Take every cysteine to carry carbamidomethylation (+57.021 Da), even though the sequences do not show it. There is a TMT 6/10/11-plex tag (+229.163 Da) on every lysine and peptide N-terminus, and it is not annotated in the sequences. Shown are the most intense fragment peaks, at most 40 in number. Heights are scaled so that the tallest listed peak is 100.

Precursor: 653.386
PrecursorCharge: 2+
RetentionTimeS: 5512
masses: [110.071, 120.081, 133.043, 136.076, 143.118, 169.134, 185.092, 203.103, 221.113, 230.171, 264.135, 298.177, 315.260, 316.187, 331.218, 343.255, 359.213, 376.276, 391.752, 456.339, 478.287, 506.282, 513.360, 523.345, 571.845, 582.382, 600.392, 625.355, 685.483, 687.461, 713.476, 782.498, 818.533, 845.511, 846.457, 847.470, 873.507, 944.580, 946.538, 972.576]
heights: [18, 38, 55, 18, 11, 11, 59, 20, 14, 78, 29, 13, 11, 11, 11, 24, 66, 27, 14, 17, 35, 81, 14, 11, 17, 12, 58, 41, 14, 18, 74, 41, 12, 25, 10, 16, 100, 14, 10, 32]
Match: ILGSLCVLTT (99%)
Mods: only the fixed ones
Bond coverage: 8 of 9
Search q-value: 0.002
Peptide ends: one end was not made by the enzyme
Order not shown by the fragments: none
Peak identities: 133.043 -> immonium C(cam); 203.103 -> y2-18; 221.113 -> y2; 230.171 -> whole tag; 315.260 -> a1; 316.187 -> y3-18; 343.255 -> b1; 456.339 -> b2; 513.360 -> b3; 582.382 -> b4-18; 600.392 -> b4; 685.483 -> a5; 713.476 -> b5; 845.511 -> a6; 873.507 -> b6; 944.580 -> a7; 972.576 -> b7

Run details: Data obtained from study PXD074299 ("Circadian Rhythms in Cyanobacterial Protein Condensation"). Species sampled: Synechococcus elongatus PCC 7942 = FACHB-805. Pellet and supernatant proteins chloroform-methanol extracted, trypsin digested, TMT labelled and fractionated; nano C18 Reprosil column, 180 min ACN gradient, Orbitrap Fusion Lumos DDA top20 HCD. Recorded for this sample: strain: PCC 7942; time: dusk; extract: insoluble pellet fraction. Proteins were digested with trypsin. Recorded with HCD fragmentation (instrument: Orbitrap Fusion Lumos).